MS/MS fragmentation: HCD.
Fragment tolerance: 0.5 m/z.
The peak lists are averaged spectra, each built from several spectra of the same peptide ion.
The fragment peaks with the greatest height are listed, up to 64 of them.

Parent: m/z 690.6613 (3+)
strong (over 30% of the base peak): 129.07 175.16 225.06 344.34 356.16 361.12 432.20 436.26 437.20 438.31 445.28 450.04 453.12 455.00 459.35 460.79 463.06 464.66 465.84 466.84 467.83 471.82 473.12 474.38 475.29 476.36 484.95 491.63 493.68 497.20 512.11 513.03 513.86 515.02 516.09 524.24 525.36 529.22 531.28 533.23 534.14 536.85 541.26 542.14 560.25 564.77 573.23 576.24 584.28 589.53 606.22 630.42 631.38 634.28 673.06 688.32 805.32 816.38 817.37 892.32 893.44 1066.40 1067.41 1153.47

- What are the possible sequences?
  KGTSVSAGQTSSSSNGTTAGER, high

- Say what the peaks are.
  533.23: y5+, 892.32: y9+, 175.16: y1+, 805.32: y8+, 816.38: b9+, 1066.40: y11+, 459.35: b10++, 560.25: b6+, 631.38: b7+, 534.14: y5+ isotope, 634.28: y6+, 1153.47: y12+, 432.20: y4+, 1067.41: y11+ isotope, 688.32: b8+, 361.12: y3+, 817.37: b9+ isotope, 893.44: y9+ isotope

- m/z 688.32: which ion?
  Peak at m/z 688.32, assigned b8+: the first 8 residues (KGTSVSAG), charge 1+.

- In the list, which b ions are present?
  b6, b7, b8, b9 and b10.

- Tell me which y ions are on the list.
  y1, y3, y4, y5, y6, y8, y9, y11 and y12.